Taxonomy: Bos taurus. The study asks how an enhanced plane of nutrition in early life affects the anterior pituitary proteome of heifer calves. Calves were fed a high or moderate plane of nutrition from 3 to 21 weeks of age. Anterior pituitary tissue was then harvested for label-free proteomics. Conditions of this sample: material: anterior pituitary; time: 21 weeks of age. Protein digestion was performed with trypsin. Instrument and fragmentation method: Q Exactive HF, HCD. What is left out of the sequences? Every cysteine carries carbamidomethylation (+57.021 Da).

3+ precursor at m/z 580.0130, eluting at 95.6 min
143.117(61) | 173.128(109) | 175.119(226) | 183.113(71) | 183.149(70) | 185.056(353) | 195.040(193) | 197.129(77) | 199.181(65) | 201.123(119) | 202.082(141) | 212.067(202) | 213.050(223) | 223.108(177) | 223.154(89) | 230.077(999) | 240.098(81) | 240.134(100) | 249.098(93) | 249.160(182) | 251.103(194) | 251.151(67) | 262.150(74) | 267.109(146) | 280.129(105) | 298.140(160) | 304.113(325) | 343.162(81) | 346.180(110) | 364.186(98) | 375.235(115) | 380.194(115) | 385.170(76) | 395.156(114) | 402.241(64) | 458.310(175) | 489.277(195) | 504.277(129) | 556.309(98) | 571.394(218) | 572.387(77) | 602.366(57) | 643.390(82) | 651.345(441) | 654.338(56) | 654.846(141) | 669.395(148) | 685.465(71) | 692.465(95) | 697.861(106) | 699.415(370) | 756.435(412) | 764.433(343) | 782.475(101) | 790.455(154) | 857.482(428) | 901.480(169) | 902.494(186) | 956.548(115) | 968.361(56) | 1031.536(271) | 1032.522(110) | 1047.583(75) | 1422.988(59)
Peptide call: QLGSGLLLVTGPLSLNR
Confidence: 99%
Molecular formula: C77H136N22O23
Calculated monoisotopic mass: 1737.0149 Da
Intensity explained: 23%
Bond coverage: 10 of 16
Interpreted peaks: 175.12 (y1) | 202.08 (int. GSG) | 402.24 (y3) | 489.28 (y4) | 556.31 (b6) | 602.37 (y5) | 669.40 (b7) | 699.42 (y6) | 756.44 (y7) | 782.48 (b8) | 857.48 (y8) | 956.55 (y9)
Looks chimeric with: DNLSYIEHIFEISR, 3+, precursor 579.29. Ions: 230.08 (b2) | 262.15 (y2) | 343.16 (b3) | 375.24 (y3) | 504.28 (y4) | 651.35 (y5) | 764.43 (y6)